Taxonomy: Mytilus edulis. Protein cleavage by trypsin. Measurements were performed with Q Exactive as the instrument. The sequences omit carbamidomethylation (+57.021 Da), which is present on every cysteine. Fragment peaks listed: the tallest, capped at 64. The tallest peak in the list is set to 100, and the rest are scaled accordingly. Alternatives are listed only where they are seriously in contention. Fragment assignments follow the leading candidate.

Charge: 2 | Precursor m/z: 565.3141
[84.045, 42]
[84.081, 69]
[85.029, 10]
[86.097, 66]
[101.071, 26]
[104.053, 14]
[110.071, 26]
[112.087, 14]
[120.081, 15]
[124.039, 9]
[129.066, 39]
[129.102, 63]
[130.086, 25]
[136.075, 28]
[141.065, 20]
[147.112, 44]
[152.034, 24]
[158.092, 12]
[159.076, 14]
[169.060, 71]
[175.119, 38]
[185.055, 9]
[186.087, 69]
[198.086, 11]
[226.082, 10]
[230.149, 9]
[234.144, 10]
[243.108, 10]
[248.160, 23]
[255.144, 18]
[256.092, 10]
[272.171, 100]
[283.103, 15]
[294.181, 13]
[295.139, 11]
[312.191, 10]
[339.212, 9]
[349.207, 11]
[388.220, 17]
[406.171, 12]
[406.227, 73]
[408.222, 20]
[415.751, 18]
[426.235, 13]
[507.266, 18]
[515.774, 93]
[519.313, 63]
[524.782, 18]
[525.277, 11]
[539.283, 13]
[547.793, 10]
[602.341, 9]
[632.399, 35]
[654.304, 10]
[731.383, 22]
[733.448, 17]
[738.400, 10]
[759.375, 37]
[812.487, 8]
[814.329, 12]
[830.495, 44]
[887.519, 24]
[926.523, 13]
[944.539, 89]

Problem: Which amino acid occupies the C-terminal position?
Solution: Lysine, symbol K.

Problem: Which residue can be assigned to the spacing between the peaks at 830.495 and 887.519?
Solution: gap=57.024; residue=glycine (G); residue mass=57.021

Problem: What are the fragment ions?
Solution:
* 147.112 = y1
* 248.160 = y2
* 349.207 = y3
* 406.227 = y4
* 519.313 = y5
* 632.399 = y6
* 733.448 = y7
* 830.495 = y8
* 415.751 = y8^2+
* 887.519 = y9
* 944.539 = y10
* 186.087 = b2
* 243.108 = b3
* 129.102 = y1-H2O
* 130.086 = y1-NH3
* 230.149 = y2-H2O
* 388.220 = y4-H2O
* 812.487 = y8-H2O
* 926.523 = y10-H2O
* 169.060 = b2-NH3
* 226.082 = b3-NH3
* 283.103 = b4-NH3
* 158.092 = a2
* 141.065 = int(GT-H2O)
* 159.076 = int(GT)
* 294.181 = int(PTL-H2O)
* 312.191 = int(PTL)
* 84.045 = immonium Q-NH3
* 84.081 = immonium K-NH3
* 86.097 = immonium L/I
* 101.071 = immonium Q

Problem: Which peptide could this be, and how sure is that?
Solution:
* GQGGPTLIGTTK (prob. 99%)

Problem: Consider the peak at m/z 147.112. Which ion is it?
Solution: The ion observed at m/z 147.112 is y1. It represents the last residue (K), charge 1+.

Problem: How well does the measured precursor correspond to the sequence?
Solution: Calculated m/z 565.3142 implies an error of -0.2 ppm.

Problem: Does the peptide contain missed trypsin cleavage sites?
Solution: Count: 0.